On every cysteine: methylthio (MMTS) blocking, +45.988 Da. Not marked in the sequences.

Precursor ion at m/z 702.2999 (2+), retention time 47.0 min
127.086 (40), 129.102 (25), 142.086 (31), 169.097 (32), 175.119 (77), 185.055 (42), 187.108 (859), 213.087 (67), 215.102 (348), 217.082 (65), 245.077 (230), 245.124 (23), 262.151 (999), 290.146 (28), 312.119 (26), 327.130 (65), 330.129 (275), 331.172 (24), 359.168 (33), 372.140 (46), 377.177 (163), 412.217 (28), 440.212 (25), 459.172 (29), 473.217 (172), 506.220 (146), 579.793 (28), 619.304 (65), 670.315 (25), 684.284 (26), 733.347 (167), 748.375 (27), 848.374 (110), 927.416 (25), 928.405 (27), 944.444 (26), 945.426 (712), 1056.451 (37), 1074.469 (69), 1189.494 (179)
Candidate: DVDEPDNIEN[Deamidated]SR (99%)
Modified residues: deamidation on N10 | Theoretical neutral mass: 1402.5848 Da | Cleavages seen: 10 of 11 | Measured neutral mass: 1402.585 Da
Fragment ions:
* 175.12 = y1
* 187.11 = a2
* 213.09 = int PD
* 215.10 = b2
* 217.08 = int DE-CO
* 245.08 = int DE
* 245.12 = y2-NH3
* 262.15 = y2
* 312.12 = b3-H2O
* 327.13 = int PDN
* 330.13 = b3
* 359.17 = y3-H2O
* 377.18 = y3
* 440.21 = int PDNI
* 459.17 = b4
* 473.22 = y8(2+)
* 506.22 = y4
* 619.30 = y5
* 684.28 = int PDNIEN[Deamidated]
* 733.35 = y6
* 848.37 = y7
* 927.42 = y8-H2O
* 928.41 = y8-NH3
* 945.43 = y8
* 1056.45 = y9-H2O
* 1074.47 = y9
* 1189.49 = y10

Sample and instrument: The sample was prepared from Marchantia polymorpha. Cleaved with trypsin. Instrument used: Orbitrap Exploris 480. Fragmentation used: HCD.